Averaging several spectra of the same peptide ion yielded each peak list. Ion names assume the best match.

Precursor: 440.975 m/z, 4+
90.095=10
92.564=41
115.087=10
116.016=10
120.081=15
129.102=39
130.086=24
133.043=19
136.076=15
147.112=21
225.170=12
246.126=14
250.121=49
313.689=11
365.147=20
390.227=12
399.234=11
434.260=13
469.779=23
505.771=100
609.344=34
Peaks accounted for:
147.112  y1
250.121  y2
365.147  y3
399.234  b3
313.689  b5^2
505.771  b9^2
129.102  y1-18
130.086  y1-17
609.344  b5-17
133.043  imm. C(cam)
Proposed sequence: RLEARPTADLC[Carbamidomethyl]IDCK (90%)
PTMs: carbamidomethylation on C11; Formula: C72H125N23O24S2; Calculated mass: 1759.8709 Da; Taxon: Escherichia coli

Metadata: Organism(s): Escherichia coli. The peptide ions were fragmented by HCD.